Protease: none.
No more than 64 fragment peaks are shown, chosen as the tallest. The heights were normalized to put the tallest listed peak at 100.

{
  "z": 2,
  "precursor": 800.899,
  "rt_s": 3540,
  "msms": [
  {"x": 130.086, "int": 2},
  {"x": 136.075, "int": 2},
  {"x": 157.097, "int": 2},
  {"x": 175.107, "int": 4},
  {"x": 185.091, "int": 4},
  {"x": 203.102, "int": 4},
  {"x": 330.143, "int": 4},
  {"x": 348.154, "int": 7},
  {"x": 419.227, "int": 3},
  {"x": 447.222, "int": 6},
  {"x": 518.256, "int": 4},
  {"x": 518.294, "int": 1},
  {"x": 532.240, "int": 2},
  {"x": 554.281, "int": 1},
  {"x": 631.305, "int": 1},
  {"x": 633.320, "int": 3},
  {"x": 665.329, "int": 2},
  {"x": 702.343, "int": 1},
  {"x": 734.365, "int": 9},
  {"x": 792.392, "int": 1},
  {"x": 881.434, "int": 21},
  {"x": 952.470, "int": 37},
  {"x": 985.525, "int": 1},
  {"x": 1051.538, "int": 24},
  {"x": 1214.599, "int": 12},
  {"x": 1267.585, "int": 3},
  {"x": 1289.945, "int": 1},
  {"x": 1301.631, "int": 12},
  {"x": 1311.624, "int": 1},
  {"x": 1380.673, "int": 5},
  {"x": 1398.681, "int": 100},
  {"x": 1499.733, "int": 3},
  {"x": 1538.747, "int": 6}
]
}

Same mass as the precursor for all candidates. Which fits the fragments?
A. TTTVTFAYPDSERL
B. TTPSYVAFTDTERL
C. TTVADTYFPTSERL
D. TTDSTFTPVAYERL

TTPSYVAFTDTERL (B). b and y ions matched to peaks: 3 for A, 11 for B, 3 for C and 3 for D.

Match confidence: 99%
Fragment matches:
136.075	imm Y
175.107	a(2)
185.091	b(2)-H2O
203.102	b(2)
330.143	PSY-H2O internal
348.154	PSY internal
419.227	VAFT internal
447.222	PSYV internal
518.256	PSYVA internal
518.294	y(4)
532.240	b(5)-H2O
631.305	b(6)-H2O
633.320	y(5)
665.329	PSYVAF internal
702.343	b(7)-H2O
734.365	y(6)
881.434	y(7)
952.470	y(8)
1051.538	y(9)
1214.599	y(10)
1301.631	y(11)
1380.673	y(12)-H2O
1398.681	y(12)
1499.733	y(13)